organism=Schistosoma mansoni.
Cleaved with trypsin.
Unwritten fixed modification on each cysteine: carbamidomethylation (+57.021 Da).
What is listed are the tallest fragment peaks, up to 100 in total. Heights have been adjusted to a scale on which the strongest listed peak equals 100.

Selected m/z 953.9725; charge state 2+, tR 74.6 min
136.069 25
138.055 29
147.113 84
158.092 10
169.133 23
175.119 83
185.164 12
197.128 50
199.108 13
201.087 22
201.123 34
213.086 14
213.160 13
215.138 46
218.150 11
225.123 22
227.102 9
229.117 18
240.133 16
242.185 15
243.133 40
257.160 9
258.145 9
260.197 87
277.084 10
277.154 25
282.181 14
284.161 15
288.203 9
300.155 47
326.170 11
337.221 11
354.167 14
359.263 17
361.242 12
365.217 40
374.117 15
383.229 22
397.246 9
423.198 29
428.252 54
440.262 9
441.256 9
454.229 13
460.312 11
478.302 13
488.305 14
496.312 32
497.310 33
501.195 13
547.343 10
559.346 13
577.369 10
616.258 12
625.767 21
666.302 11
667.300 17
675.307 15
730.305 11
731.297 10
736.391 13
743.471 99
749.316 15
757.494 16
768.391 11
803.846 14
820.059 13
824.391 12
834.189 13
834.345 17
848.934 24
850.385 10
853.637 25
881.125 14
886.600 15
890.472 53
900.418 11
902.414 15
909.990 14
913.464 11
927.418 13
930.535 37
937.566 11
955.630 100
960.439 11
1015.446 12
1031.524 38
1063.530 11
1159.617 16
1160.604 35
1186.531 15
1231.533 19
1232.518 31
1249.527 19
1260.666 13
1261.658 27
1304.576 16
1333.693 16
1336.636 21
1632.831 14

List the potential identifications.
* ELEM[+15.9949]QTKDEEVAEVLK (prob. 0.99)

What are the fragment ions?
y1 at 147.113, a2 at 215.138, b2-H2O at 225.123, y2-H2O at 242.185, b2 at 243.133, y2 at 260.197, int. EVA at 300.155, b3-H2O at 354.167, y3 at 359.263, int. DEE at 374.117, y4 at 488.305, b4-H2O at 501.195, y5 at 559.346, b10-H2O++ at 616.258, b6-H2O at 730.305, b6-NH3 at 731.297, y13++ at 768.391, y9 at 1031.524, y10 at 1159.617, b10 at 1249.527, y11 at 1260.666

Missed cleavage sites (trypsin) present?
1, C-terminal to K7.